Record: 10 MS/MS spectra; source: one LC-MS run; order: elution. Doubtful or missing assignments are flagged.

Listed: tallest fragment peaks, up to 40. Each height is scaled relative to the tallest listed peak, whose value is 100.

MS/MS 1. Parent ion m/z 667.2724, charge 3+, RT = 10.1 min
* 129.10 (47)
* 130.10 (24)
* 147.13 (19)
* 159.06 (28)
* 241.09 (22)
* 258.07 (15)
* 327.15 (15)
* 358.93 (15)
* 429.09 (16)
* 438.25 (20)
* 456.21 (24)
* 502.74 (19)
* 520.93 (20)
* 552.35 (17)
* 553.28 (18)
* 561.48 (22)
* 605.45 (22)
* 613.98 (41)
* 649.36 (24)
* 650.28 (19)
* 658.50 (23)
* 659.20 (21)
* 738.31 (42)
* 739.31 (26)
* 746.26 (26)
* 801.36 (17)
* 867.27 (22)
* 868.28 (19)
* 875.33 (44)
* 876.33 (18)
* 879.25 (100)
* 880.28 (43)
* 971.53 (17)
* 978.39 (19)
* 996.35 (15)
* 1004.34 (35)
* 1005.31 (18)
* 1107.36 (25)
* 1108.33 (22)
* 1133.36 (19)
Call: SQ[+0.9840]REDEEEEEGENYQK
Assignment confidence: probable, 90%
Protein's organism: Homo sapiens
Marked peaks:
y1: 147.13
y3: 438.25
y4: 552.35
y6: 738.31
y7: 867.27
y8: 996.35
b6: 746.26
b7: 875.33
b8: 1004.34
b8++: 502.74
b9: 1133.36
y1-H2O: 129.10
y2-NH3: 258.07
y8-H2O: 978.39
y6 isotope: 739.31
b7 isotope: 876.33
b8 isotope: 1005.31

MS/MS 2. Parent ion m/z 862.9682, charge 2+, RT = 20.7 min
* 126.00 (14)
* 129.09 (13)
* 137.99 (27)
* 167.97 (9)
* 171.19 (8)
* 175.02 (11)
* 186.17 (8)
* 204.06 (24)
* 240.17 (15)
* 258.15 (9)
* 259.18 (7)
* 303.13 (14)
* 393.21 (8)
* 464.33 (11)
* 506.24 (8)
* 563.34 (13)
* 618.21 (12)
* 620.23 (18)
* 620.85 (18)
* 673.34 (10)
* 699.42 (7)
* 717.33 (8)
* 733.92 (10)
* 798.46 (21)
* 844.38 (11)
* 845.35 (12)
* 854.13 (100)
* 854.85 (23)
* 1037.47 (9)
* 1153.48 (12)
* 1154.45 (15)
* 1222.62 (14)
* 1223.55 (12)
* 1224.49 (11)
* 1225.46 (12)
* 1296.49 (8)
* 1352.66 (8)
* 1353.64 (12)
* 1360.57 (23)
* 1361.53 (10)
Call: Q[+0.9840]KVEPLRAELQEGAR
Assignment confidence: probable, 85%
Protein's organism: Homo sapiens
Marked peaks:
y1: 175.02
y3: 303.13
y6: 673.34
y11++: 620.23
y14++: 798.46
b2: 258.15
y9-H2O++: 506.24
y11-NH3: 1222.62
b2-H2O: 240.17
precursor-H2O++: 854.13
precursor-NH3++: 854.85
y11-NH3 isotope: 1223.55

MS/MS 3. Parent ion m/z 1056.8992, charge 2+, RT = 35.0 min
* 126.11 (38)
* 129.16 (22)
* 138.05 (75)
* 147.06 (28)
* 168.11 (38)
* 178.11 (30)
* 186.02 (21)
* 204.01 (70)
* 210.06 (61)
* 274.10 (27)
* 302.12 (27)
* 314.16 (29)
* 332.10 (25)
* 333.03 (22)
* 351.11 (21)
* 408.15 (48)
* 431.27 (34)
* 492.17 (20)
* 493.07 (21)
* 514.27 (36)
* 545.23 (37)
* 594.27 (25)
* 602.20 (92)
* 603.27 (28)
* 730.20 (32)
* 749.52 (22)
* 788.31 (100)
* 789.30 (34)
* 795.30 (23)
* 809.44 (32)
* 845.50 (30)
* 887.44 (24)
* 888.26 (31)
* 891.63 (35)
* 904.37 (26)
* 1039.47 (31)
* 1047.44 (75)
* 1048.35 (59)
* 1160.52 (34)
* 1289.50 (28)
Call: DSEC[+57.0215]C[+57.0215]GDQ[+0.9840]LC[+57.0215]VWGHC[+57.0215]TK
Assignment confidence: secure, 98%
Protein's organism: Homo sapiens
Marked peaks:
y1: 147.06
y3: 408.15
y4: 545.23
y5: 602.20
y6: 788.31
y7: 887.44
y8: 1047.44
y9: 1160.52
y10: 1289.50
y14++: 891.63
b3: 332.10
b4: 492.17
y1-H2O: 129.16
b2-NH3: 186.02
b3-H2O: 314.16
y5 isotope: 603.27
y6 isotope: 789.30

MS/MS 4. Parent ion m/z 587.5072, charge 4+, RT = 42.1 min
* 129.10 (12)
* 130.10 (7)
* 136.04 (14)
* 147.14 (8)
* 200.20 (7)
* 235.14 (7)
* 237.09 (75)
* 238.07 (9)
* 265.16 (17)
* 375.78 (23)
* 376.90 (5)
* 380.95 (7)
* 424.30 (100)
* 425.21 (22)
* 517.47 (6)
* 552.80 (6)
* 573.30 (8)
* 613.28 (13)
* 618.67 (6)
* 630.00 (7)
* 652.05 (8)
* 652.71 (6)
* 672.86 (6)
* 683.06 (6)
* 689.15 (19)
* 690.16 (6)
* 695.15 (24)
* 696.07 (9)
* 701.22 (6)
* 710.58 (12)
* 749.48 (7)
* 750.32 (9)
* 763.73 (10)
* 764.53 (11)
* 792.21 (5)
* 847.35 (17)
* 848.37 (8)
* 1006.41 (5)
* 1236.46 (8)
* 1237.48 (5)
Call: TYETTLEKCCAAADPHECYAK
Assignment confidence: secure, 99%
Protein's organism: Homo sapiens
Marked peaks:
y1: 147.14
y5: 613.28
y6: 750.32
y6++: 375.78
y7: 847.35
y7++: 424.30
y9++: 517.47
y10++: 552.80
y18+++: 652.05
y19+++: 695.15
y20+++: 749.48
b2: 265.16
y1-H2O: 129.10
y2-H2O: 200.20
a2: 237.09
immonium Y: 136.04
y7 isotope: 848.37

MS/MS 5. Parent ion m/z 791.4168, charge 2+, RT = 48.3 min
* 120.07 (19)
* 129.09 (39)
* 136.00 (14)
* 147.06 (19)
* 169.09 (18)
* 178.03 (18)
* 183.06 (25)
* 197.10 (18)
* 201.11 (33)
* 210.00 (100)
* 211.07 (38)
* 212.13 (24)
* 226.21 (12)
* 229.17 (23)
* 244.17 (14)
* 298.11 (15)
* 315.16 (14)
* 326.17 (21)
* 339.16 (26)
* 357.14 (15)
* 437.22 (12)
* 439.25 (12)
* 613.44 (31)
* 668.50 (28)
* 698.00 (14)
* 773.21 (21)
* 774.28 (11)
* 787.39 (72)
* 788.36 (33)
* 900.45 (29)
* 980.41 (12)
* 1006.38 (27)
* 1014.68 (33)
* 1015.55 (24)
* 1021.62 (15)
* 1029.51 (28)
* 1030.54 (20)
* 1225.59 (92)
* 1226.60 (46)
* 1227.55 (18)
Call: EVQPVELPNCNLVK
Assignment confidence: secure, 99%
Protein's organism: Homo sapiens
Marked peaks:
y1: 147.06
y7: 787.39
y8: 900.45
y9: 1029.51
y11: 1225.59
y11++: 613.44
b2: 229.17
b3: 357.14
b9: 1006.38
y1-H2O: 129.09
y12-H2O++: 668.50
b3-H2O: 339.16
b4-NH3: 437.22
a2: 201.11
y7 isotope: 788.36
y9 isotope: 1030.54
y11 isotope: 1226.60

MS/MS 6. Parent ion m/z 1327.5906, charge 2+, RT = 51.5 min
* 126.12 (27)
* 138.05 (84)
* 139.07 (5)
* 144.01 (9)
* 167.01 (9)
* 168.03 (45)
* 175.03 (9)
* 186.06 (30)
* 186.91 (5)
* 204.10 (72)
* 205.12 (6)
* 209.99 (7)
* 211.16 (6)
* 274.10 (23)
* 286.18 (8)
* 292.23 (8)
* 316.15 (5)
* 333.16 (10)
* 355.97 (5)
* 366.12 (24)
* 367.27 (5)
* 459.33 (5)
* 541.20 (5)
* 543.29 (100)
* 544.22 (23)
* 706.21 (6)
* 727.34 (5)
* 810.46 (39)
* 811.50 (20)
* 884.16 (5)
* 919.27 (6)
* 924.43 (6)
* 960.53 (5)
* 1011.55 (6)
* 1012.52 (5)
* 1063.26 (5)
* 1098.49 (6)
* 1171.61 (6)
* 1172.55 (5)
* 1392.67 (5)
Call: WSGQTAIC[+57.0215]DNGAGYC[+57.0215]SN[+0.9840]PGIPIGTR selected as M+1
Assignment confidence: uncertain, 60%
Also possible: WSGQ[+0.9840]TAIC[+57.0215]DNGAGYC[+57.0215]SNPGIPIGTR selected as M+1 [outside chance, 15%]; WSGQTAIC[+57.0215]DN[+0.9840]GAGYC[+57.0215]SN[+0.9840]PGIPIGTR [outside chance, 5%]; WSGQ[+0.9840]TAIC[+57.0215]DN[+0.9840]GAGYC[+57.0215]SNPGIPIGTR [outside chance, 5%]
Protein's organism: Homo sapiens
Marked peaks for the first candidate:
y1: 175.03
y3: 333.16
y5: 543.29
y8: 810.46
y10: 1012.52
y13: 1392.67
y21++: 1098.49
b2: 274.10
b4: 459.33
y3-NH3: 316.15
b7-NH3: 727.34
y5 isotope: 544.22
y8 isotope: 811.50

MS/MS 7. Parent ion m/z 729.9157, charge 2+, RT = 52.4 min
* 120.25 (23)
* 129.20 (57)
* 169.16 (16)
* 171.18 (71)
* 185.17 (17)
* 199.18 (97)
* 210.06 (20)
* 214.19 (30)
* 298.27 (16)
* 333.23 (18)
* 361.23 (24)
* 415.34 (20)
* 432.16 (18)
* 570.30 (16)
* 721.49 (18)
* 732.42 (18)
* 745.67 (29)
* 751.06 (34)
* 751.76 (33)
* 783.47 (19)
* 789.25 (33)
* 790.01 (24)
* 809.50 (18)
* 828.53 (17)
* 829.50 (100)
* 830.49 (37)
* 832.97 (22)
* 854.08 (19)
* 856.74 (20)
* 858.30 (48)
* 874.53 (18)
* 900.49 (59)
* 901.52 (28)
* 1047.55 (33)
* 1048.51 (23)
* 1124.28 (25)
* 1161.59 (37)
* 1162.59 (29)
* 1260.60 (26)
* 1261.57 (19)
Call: VVVNFAPTIQ[+0.9840]EIK
Assignment confidence: probable, 90%
Protein's organism: Homo sapiens
Marked peaks:
y6: 732.42
y7: 829.50
y7++: 415.34
y8: 900.49
y9: 1047.55
y10: 1161.59
y11: 1260.60
b2: 199.18
b3: 298.27
b8: 828.53
y1-H2O: 129.20
a2: 171.18
immonium F: 120.25
y7 isotope: 830.49
y8 isotope: 901.52
y9 isotope: 1048.51
y10 isotope: 1162.59
y11 isotope: 1261.57

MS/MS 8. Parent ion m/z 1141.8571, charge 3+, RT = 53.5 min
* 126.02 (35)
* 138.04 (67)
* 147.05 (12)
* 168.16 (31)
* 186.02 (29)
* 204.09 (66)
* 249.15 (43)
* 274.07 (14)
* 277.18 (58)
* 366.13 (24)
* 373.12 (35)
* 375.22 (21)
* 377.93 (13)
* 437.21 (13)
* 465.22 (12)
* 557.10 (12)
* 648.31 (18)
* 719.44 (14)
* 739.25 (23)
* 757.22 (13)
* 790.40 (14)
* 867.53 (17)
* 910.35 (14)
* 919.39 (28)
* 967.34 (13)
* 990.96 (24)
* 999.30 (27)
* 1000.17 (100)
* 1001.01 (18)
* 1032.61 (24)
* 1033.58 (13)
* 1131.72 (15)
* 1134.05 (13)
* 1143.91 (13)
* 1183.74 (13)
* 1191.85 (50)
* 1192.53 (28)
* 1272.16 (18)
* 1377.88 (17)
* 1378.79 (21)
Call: IYMTC[+57.0215]PDC[+57.0215]PSSIPTDSSNHQVLEAATESLAK selected as M+1
Assignment confidence: uncertain, 60%
Also possible: IYMTC[+57.0215]PDC[+57.0215]PSSIPTDSSNHQ[+0.9840]VLEAATESLAK [outside chance, 15%]; IYMTC[+57.0215]PDC[+57.0215]PSSIPTDSSN[+0.9840]HQVLEAATESLAK [outside chance, 15%]
Protein's organism: Homo sapiens
Marked peaks for the first candidate:
y1: 147.05
y6: 648.31
y7: 719.44
y8: 790.40
y9: 919.39
y10: 1032.61
y11: 1131.72
y19++: 999.30
y23++: 1191.85
y26++: 1377.88
b2: 277.18
y13-H2O: 1378.79
y22-H2O++: 1134.05
a2: 249.15
y19-NH3++ or y19-H2O++: 990.96
y10 isotope: 1033.58

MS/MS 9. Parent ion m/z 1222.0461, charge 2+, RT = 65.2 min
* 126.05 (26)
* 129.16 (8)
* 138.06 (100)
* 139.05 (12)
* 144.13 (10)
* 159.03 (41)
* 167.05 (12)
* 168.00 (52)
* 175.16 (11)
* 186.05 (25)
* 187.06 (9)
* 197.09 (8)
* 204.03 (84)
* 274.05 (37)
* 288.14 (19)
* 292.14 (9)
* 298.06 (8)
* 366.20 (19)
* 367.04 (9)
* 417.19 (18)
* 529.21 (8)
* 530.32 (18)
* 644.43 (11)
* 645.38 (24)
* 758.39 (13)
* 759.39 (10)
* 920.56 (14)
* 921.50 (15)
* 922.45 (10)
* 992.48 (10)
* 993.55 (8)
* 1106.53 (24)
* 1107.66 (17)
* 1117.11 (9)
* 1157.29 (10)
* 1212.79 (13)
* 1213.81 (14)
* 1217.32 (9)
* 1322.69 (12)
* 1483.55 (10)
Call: SLWNGDTGEC[+57.0215]TDNAYIDIQ[+0.9840]LR selected as M+1
Assignment confidence: favoured, 70%
Also possible: SLWN[+0.9840]GDTGEC[+57.0215]TDNAYIDIQ[+0.9840]LR [outside chance, 20%]
Protein's organism: Homo sapiens
Marked peaks for the first candidate:
y1: 175.16
y2: 288.14
y3: 417.19
y4: 530.32
y5: 645.38
y6: 758.39
y7: 921.50
y8: 992.48
y9: 1106.53
y11: 1322.69
precursor-H2O++: 1212.79
immonium W: 159.03
y7 isotope: 922.45
y9 isotope: 1107.66

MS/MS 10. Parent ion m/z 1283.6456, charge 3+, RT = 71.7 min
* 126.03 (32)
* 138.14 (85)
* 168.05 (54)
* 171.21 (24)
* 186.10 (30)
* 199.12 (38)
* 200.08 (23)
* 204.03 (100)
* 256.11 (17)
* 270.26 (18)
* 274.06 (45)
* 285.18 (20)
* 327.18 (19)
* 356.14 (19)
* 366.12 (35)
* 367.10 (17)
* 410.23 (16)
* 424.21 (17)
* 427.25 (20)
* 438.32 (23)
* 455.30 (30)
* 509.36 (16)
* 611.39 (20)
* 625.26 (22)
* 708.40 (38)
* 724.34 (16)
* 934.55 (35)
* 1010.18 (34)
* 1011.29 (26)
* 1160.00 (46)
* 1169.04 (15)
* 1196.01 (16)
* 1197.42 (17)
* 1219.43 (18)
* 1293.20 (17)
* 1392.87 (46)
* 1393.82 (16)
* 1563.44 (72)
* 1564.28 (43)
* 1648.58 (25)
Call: VVAQGVGIPEDSIFTMADRGECVPGEQEPEPILIPR
Assignment confidence: probable, 90%
Protein's organism: Homo sapiens
Marked peaks:
y5: 611.39
y6: 708.40
y8: 934.55
y18++: 1010.18
y21++: 1169.04
y22++: 1219.43
y25++: 1392.87
y28++: 1563.44
y30++: 1648.58
b2: 199.12
b3: 270.26
b5: 455.30
b8: 724.34
a2: 171.21
a5: 427.25

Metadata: The biological material was derived from Homo sapiens. Experimental condition: material: cerebrospinal fluid; clinical group: non-pregnant. Enzyme: trypsin. The measurements used Orbitrap Fusion Lumos as the mass spectrometer and HCD for fragmentation. MS2 resolution: low (0.5 m/z tolerance).